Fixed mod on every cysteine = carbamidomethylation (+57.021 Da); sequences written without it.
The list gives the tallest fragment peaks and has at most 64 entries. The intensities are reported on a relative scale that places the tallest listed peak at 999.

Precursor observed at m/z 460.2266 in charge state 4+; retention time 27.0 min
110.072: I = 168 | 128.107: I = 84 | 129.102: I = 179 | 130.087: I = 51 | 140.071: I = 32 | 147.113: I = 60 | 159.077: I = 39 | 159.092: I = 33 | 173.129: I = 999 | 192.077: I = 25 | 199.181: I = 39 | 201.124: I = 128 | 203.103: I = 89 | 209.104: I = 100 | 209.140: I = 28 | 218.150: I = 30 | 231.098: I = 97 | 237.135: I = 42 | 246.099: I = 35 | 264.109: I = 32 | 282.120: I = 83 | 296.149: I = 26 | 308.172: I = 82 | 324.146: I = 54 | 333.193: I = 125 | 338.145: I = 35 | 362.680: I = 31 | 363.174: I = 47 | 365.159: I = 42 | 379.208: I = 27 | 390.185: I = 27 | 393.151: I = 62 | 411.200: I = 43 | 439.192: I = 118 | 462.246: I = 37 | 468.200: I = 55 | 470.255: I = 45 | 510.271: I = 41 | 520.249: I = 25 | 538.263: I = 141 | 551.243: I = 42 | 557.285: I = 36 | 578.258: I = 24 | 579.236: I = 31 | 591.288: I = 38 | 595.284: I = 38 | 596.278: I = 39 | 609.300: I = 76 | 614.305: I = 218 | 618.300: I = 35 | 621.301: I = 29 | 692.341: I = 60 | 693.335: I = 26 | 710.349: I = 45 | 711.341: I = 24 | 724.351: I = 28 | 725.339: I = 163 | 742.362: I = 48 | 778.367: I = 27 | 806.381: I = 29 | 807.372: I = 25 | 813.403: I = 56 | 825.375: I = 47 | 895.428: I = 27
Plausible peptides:
1) TVTEAHVATN(+0.98)AQGSHWK (fairly confident)
Formula: C79H120N24O27 | Calculated monoisotopic mass: 1836.8755 Da | Source protein: Thyroid hormone receptor beta (THRB, P10828) | Species: Homo sapiens
What each peak is: 110.072 imm(H), 129.102 y1-H2O, 130.087 y1-NH3, 147.113 y1, 159.092 imm(W), 173.129 a2, 201.124 b2, 203.103 int. TE-CO, 209.104 int. AH, 209.140 int. HV-CO, 231.098 int. TE, 237.135 int. HV, 264.109 int. GSH-H2O, 282.120 int. GSH, 296.149 int. HW-CO, 308.172 int. AHV, 324.146 int. HW, 333.193 y2, 338.145 int. EAH, 362.680 y6-H2O++, 363.174 y6-NH3++, 379.208 int. AHVA, 439.192 int. TEAH, 468.200 int. GSHW, 470.255 y3, 557.285 y4, 591.288 y11-H2O++, 614.305 y5, 621.301 b6-H2O, 724.351 y6-H2O, 725.339 y6-NH3, 742.362 y6, 813.403 y7

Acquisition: The sample originates from Homo sapiens. Digested with trypsin. Note that fragmentation was by HCD.